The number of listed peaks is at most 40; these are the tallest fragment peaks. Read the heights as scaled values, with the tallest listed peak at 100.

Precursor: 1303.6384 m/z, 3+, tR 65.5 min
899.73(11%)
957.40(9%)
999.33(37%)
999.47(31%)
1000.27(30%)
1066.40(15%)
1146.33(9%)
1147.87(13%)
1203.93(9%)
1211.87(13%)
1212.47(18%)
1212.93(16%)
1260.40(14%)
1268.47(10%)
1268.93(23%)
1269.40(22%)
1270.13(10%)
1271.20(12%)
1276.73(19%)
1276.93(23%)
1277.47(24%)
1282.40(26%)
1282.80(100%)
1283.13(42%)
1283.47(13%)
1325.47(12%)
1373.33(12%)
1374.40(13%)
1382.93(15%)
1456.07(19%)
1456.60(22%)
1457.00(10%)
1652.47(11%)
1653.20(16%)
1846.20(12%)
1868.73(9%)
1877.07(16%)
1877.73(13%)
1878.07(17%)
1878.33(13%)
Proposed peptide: (tmtpro)-ADN(deam)NFNK(tmtpro)EQQNAFYEILNM(ox)PNLNEEQR (25%); or (tmtpro)-ADNNFNK(tmtpro)EQQN(deam)AFYEILNM(ox)PNLNEEQR (15%); or (tmtpro)-ADNNFN(deam)K(tmtpro)EQQNAFYEILNM(ox)PNLNEEQR (10%); or (tmtpro)-ADNN(deam)FNK(tmtpro)EQQNAFYEILNM(ox)PNLNEEQR (10%)
Positional isomers that this scan does not fully resolve.
Observed mass: 3907.893 Da
Annotation, assuming the first:
899.73(11%) "?"
957.40(9%) "?"
999.33(37%) "y8+"
999.47(31%) "?"
1000.27(30%) "?"
1066.40(15%) "b13++"
1146.33(9%) "y9+"
1147.87(13%) "b14++"
1203.93(9%) "?"
1211.87(13%) "?"
1212.47(18%) "b15++"
1212.93(16%) "?"
1260.40(14%) "y10+"
1268.47(10%) "?"
1268.93(23%) "b16++"
1269.40(22%) "?"
1270.13(10%) "?"
1271.20(12%) "?"
1276.73(19%) "?"
1276.93(23%) "?"
1277.47(24%) "?"
1282.40(26%) "?"
1282.80(100%) "?"
1283.13(42%) "?"
1283.47(13%) "?"
1325.47(12%) "b17++"
1373.33(12%) "b18-H2O++ or y11+"
1374.40(13%) "?"
1382.93(15%) "?"
1456.07(19%) "?"
1456.60(22%) "?"
1457.00(10%) "?"
1652.47(11%) "y24++"
1653.20(16%) "?"
1846.20(12%) "?"
1868.73(9%) "?"
1877.07(16%) "?"
1877.73(13%) "?"
1878.07(17%) "?"
1878.33(13%) "?"

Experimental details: Organism: Homo sapiens. Sample conditions: material: pluripotent stem cell chromatin; extract: anti-PCGF3+5 chromatin immunoprecipitation (RIME). For digestion, trypsin was used. Measured on Orbitrap Fusion Lumos (CID). Fragment tolerance: 0.5 m/z.